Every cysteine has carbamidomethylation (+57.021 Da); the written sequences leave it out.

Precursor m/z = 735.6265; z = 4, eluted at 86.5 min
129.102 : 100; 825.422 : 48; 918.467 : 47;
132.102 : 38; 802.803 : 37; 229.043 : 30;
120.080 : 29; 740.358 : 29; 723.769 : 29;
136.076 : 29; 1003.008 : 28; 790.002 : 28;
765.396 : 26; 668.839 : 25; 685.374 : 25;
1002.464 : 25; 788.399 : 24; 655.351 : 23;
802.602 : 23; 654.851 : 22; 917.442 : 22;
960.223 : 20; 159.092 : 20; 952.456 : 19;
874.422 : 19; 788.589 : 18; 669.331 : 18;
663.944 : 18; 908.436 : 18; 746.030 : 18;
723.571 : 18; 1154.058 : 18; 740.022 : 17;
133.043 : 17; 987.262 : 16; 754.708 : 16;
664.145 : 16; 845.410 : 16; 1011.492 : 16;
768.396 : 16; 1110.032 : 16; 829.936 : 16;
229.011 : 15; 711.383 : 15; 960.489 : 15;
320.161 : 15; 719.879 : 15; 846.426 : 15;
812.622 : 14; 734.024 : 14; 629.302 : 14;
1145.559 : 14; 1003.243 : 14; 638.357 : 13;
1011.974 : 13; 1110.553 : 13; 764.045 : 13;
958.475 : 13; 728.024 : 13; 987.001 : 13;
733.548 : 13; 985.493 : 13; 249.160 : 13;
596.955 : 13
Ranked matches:
#1 KAVVKTFHETLDCCGSSTLTALTTSVL (0.90)
Modified residues: only the fixed ones | Formula: C126H211N33O43S2 | Calculated mass: 2938.4780 Da | Precursor mass error: -0.4 ppm | Source protein: CD81 antigen (CD81, P60033) | Position in protein: 144-170 | Residues the ladder does not order: K1-D12, G15-S16, S17-T18, L19-T20, L22-V26
Labelled peaks: 132.10 (y(1)) | 120.08 (imm(F)) | 765.40 (b(13)^2+) | 685.37 (b(12)^2+) | 1002.46 (b(18)-18^2+) | 917.44 (b(16)^2+) | 952.46 (b(17)-17^2+) | 908.44 (b(16)-18^2+) | 746.03 (b(20)^3+) | 1154.06 (b(21)^2+) | 133.04 (imm(C(cam))) | 845.41 (b(14)^2+) | 1011.49 (b(18)^2+) | 1110.03 (b(20)-17^2+) | 1145.56 (b(21)-17^2+)

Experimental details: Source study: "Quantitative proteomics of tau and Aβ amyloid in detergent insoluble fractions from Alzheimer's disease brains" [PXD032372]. The biological source of the sample is Homo sapiens. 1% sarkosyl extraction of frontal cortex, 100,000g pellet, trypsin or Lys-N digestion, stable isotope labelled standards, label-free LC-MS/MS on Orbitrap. Sample details: material: frontal cortex; clinical group: Alzheimer's disease. Cleavage enzyme: Lys-N. The peptide ions were fragmented by HCD; the mass spectrometer was Orbitrap Eclipse.